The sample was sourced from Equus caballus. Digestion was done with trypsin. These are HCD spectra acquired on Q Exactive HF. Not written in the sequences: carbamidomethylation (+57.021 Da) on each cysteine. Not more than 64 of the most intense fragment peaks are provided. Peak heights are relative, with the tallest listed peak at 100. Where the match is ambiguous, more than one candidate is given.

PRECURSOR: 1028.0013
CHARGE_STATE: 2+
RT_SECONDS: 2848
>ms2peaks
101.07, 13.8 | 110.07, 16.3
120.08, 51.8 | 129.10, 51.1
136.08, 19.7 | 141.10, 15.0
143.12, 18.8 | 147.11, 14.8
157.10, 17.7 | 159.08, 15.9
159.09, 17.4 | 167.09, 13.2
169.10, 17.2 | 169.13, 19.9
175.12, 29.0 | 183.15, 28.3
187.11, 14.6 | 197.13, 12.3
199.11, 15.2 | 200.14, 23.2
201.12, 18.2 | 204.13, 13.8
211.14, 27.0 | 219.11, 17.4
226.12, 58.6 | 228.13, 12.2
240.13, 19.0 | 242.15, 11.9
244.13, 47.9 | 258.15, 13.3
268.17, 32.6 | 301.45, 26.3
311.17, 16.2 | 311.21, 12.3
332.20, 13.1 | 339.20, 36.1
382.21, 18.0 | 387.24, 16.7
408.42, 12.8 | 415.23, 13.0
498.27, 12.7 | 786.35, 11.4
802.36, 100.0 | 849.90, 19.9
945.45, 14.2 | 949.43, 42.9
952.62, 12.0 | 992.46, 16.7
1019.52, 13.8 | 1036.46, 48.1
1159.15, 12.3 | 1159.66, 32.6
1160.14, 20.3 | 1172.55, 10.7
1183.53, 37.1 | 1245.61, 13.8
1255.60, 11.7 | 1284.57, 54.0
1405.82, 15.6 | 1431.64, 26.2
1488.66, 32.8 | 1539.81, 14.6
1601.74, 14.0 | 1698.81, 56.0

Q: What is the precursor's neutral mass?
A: 2053.988 Da, from (m/z − 1.00728) × 2.

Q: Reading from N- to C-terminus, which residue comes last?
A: Arginine, R.

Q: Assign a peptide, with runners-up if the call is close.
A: GVSLPLGFTFSFPCQQNR (good)

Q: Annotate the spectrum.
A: 802.36 y6, 226.12 b3-H2O, 1698.81 y14, 1284.57 y10, 120.08 imm. F, 129.10 a2, 1036.46 y8, 244.13 b3, 949.43 y7, 1183.53 y9, 339.20 b4-H2O, 1488.66 y12, 268.17 int. PLG, 175.12 y1, 183.15 int. LP-CO, 211.14 int. LP, 1431.64 y11, 849.90 y14++, 201.12 int. SL, 157.10 b2, 169.10 int. VS-H2O, 187.11 int. VS, 1601.74 y13, 101.07 imm. Q, 415.23 int. PLGF

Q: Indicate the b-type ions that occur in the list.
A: b2 and b3.